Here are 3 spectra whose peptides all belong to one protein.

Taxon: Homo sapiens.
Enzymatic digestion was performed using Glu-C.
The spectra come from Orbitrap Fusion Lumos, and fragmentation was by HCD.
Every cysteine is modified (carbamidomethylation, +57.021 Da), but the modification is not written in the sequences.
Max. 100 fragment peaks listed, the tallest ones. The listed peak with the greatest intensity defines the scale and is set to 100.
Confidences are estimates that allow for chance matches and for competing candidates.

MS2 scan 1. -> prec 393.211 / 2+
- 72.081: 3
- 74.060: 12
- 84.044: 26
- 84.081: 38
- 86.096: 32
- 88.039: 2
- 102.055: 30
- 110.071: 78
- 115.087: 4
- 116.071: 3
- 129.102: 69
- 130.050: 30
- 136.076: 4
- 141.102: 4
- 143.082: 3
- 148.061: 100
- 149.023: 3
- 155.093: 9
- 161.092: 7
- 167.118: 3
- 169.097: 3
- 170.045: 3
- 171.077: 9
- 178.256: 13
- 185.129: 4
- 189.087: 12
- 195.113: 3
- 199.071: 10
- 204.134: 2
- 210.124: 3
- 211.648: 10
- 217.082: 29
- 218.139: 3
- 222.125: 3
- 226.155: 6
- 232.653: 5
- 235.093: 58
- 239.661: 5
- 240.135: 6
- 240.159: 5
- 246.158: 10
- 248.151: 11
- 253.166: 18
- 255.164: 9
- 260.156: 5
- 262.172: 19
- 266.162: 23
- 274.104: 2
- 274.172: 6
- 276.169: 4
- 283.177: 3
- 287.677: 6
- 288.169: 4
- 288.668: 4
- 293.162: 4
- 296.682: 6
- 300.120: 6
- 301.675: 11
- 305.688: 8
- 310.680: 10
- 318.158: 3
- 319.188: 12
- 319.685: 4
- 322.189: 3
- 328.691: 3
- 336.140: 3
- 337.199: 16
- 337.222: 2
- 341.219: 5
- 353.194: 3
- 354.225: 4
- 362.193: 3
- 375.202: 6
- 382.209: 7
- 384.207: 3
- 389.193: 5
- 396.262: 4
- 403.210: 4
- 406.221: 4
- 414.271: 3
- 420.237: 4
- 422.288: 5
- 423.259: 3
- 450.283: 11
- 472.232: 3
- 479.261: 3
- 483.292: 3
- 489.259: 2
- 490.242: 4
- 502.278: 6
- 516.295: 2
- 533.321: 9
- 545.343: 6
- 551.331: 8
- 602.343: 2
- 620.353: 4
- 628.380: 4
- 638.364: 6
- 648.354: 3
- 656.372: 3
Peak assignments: [(148.061, "y1"), (235.093, "y2"), (336.140, "y3"), (648.354, "y6"), (266.162, "b2"), (337.199, "b3"), (450.283, "b4"), (551.331, "b5"), (276.169, "b5 2+"), (638.364, "b6"), (319.685, "b6 2+"), (130.050, "y1-H2O"), (217.082, "y2-H2O"), (248.151, "b2-H2O"), (319.188, "b3-H2O"), (533.321, "b5-H2O"), (620.353, "b6-H2O"), (310.680, "b6-H2O 2+"), (422.288, "a4"), (384.207, "precursor-H2O 2+"), (161.092, "int. TS-CO"), (171.077, "int. TS-H2O"), (185.129, "int. AL"), (189.087, "int. TS"), (414.271, "int. KALT"), (74.060, "imm T"), (84.044, "imm E-H2O"), (84.081, "imm K-NH3"), (86.096, "imm L/I"), (102.055, "imm E"), (110.071, "imm H")]
Call: HKALTSE
Assignment confidence: very strong, 99%

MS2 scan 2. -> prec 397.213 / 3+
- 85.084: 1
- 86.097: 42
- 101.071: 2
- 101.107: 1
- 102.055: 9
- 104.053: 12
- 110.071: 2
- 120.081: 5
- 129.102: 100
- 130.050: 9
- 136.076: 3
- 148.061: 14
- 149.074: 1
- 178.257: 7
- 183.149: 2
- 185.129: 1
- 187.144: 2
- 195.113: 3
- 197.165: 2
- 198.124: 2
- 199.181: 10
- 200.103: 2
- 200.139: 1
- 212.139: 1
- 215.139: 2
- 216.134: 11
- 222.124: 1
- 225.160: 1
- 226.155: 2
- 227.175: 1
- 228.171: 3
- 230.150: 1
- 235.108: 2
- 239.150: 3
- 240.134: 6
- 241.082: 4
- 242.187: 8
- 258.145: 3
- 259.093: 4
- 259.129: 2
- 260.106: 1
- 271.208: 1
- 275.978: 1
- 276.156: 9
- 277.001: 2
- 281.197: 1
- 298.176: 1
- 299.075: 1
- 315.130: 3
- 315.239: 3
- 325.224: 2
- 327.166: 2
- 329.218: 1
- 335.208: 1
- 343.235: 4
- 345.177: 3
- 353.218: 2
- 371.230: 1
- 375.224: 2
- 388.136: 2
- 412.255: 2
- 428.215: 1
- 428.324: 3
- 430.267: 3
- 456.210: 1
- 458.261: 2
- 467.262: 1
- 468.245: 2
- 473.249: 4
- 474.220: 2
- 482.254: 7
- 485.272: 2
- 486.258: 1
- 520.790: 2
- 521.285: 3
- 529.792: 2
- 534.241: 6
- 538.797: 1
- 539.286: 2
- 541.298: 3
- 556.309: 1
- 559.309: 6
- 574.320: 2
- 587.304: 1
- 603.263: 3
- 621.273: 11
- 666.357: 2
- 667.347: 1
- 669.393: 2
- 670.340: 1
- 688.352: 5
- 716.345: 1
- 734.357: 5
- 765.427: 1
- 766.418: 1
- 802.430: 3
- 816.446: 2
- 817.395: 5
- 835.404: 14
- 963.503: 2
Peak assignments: [(148.061, "y1"), (276.156, "y2"), (375.224, "y3"), (574.320, "y5"), (345.177, "y6 2+"), (802.430, "y7"), (529.792, "y9 2+"), (260.106, "b2"), (130.050, "y1-H2O"), (258.145, "y2-H2O"), (259.129, "y2-NH3"), (485.272, "y4-H2O"), (486.258, "y4-NH3"), (556.309, "y5-H2O"), (520.790, "y9-H2O 2+"), (521.285, "y9-NH3 2+"), (315.130, "int. DAQ"), (428.215, "int. LDAQ"), (86.097, "imm L/I"), (101.071, "imm Q"), (101.107, "imm K"), (102.055, "imm E"), (104.053, "imm M")]
Call: MQKLDAQVKE
Assignment confidence: very strong, 99%

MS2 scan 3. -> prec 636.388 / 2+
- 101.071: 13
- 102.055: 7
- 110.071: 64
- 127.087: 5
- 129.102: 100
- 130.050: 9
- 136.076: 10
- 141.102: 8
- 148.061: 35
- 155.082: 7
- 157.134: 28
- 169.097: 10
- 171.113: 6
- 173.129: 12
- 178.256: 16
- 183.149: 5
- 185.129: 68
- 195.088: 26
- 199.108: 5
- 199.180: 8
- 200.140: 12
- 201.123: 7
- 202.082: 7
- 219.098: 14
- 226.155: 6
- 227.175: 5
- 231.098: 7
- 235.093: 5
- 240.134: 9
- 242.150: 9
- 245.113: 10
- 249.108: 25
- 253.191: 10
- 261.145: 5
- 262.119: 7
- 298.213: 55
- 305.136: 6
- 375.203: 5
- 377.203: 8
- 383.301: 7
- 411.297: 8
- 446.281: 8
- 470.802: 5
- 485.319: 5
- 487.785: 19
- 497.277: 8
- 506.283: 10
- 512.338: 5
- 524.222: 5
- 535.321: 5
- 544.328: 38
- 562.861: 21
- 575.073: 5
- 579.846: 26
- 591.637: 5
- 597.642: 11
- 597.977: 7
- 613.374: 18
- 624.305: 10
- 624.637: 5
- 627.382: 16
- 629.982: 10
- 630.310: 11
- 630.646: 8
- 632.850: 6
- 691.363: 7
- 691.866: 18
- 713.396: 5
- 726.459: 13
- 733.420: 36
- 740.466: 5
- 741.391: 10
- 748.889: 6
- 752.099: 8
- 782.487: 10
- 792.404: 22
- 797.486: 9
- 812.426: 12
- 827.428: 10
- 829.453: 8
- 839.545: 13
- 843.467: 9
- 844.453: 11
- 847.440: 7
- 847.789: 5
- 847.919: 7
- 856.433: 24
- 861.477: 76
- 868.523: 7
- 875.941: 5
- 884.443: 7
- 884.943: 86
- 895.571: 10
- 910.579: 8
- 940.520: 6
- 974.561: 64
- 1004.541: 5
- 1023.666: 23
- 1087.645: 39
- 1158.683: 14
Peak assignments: [(148.061, "y1"), (249.108, "y2"), (377.203, "y3"), (733.420, "y6"), (861.477, "y7"), (974.561, "y8"), (487.785, "y8 2+"), (1087.645, "y9"), (544.328, "y9 2+"), (1158.683, "y10"), (579.846, "y10 2+"), (185.129, "b2"), (298.213, "b3"), (411.297, "b4"), (782.487, "b7"), (895.571, "b8"), (1023.666, "b9"), (512.338, "b9 2+"), (562.861, "b10 2+"), (130.050, "y1-H2O"), (231.098, "y2-H2O"), (843.467, "y7-H2O"), (844.453, "y7-NH3"), (535.321, "y9-H2O 2+"), (157.134, "a2"), (383.301, "a4"), (627.382, "precursor-H2O 2+"), (199.180, "int. LL-CO"), (227.175, "int. LL"), (242.150, "int. LQ"), (485.319, "int. SRLK"), (101.071, "imm Q"), (102.055, "imm E")]
Call: IALLQSRLKTE
Assignment confidence: very strong, 99%

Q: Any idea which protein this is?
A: Dolichyl-diphosphooligosaccharide--protein glycosyltransferase subunit 1 (RPN1, P04843).

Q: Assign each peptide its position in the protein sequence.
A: HKALTSE (523-529), IALLQSRLKTE (530-540), MQKLDAQVKE (551-560).

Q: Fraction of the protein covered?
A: Out of 607 residues, 28; that is 5%.